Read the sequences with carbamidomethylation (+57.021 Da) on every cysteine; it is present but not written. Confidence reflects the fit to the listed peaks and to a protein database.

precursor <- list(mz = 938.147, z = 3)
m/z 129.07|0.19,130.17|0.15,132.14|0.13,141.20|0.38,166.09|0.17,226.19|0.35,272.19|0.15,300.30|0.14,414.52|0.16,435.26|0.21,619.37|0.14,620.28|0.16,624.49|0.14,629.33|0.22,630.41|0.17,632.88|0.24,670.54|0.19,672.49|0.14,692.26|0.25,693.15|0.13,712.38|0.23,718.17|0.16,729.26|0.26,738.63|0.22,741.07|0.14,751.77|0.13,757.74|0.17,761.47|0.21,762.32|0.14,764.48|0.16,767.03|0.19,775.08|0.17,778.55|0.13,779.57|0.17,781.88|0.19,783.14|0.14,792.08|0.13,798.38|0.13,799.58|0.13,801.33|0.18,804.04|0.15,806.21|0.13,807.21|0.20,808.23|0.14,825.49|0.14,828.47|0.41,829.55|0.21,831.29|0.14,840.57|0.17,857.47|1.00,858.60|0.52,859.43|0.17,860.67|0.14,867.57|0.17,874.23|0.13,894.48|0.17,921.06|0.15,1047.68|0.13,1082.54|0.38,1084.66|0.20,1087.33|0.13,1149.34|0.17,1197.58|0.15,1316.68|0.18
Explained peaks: 435.26 -> y5; 857.47 -> y9; 1082.54 -> y11; 1316.68 -> y13; 1149.34 -> y23++; 300.30 -> b2; 729.26 -> b7; 692.26 -> b13++; 129.07 -> y1-H2O; 272.19 -> a2; 858.60 -> y9 13C
First choice: LWTN(deam)GVGGHHSHVLPHPKPPVESSGGK, probability 65%

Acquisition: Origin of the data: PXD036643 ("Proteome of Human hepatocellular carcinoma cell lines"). Sample origin: Homo sapiens. Experimental condition: run type: fraction series; strain: HCCLM3; material: cultured cells; health: hepatocellular carcinoma; medium: DMEM with 10% fetal bovine serum; extract: whole-cell lysate tryptic peptides, high-pH reversed-phase fractionated; fraction: 6. Proteolysis was carried out with trypsin. Instrument used: Q Exactive HF. Fragmentation used: HCD. Fragment tolerance: 0.5 m/z.